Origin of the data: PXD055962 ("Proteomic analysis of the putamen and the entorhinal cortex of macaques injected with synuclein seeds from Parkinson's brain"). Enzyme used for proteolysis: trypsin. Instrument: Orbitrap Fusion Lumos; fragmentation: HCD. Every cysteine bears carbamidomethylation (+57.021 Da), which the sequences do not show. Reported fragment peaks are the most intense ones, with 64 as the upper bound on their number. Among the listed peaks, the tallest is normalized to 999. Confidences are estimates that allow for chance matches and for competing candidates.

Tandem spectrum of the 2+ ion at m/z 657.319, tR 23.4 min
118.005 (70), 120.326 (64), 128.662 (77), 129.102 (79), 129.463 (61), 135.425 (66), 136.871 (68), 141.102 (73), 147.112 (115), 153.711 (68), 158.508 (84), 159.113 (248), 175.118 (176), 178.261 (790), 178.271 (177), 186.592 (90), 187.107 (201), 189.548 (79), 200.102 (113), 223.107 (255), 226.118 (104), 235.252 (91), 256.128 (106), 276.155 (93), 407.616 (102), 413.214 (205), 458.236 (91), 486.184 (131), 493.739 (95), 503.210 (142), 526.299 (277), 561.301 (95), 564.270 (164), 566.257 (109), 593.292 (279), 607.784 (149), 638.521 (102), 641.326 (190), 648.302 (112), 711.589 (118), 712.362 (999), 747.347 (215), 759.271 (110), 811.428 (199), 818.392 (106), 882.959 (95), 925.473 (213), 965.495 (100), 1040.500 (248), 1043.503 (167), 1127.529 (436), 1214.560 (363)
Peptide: VSSDNVADLHEK (prob. 0.99)
Modifications: none
Monoisotopic mass: 1312.6259 Da
Matched intensity: 51%
Backbone bonds with an ion: 11 of 11
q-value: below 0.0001
Protein: Proteasome subunit beta (A0A096NRC4)
Location: 246-257
Annotation:
129.10	y1-H2O+
147.11	y1+
159.11	a2+
187.11	b2+
256.13	b3-H2O+
276.16	y2+
413.21	y3+
486.18	b5-NH3+
503.21	b5+
526.30	y4+
564.27	y10++
607.78	y11++
641.33	y5+
712.36	y6+
811.43	y7+
925.47	y8+
1040.50	y9+
1127.53	y10+
1214.56	y11+